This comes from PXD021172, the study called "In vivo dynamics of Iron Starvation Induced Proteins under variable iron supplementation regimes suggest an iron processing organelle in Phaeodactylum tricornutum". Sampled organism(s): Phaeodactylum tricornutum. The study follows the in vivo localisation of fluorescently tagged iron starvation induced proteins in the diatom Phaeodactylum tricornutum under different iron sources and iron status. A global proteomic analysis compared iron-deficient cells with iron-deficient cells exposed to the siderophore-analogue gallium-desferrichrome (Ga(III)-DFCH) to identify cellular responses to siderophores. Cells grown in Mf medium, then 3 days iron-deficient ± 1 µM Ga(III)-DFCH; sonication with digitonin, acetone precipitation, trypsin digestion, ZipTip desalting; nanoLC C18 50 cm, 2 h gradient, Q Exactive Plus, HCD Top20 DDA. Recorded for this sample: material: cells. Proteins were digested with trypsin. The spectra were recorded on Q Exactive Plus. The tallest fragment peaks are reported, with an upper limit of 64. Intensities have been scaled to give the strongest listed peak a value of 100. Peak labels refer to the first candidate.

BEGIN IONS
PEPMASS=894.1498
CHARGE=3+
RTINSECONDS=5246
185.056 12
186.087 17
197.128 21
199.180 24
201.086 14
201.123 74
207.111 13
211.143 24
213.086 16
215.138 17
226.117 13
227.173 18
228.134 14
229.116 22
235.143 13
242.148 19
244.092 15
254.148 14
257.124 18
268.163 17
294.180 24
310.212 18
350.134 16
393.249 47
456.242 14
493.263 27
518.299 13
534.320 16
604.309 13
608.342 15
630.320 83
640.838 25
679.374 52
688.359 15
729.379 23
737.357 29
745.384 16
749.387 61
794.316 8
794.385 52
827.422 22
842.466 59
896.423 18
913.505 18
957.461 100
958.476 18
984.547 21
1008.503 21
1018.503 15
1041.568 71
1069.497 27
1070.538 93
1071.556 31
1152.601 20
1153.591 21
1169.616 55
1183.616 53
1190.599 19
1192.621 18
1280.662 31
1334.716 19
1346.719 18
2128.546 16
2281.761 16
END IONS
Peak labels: y5 (493.263), y6 +H (630.320), y7 +V (729.379), y8 +L (842.466), y9 +A (913.505), y10 +A (984.547), y11 +G (1041.568), y12 +Q (1169.616), b2 +SL (201.123), y12-NH3 (1152.601), y13-NH3 (1280.662), y13-NH3²⁺ (640.838), y23-NH3²⁺ (1183.616), QGA internal (257.124), PPV internal (294.180), AYD internal (350.134), PPVV internal (393.249), PPVVSQ internal (608.342)
Sequence: SLPPVVSQAYDLLQQGAALVHGTSTK (0.90)
Mods: none; Calculated mass: 2679.4232 Da; Mass error: +1.6 ppm; Share of listed intensity explained: 39%; Protein: Uncharacterized protein (PTTT1_LOCUS53738, A0A8J9SK07); Taxon: Phaeodactylum tricornutum; Order not shown by the fragments: S1-L2, P3-Q14, G22-K26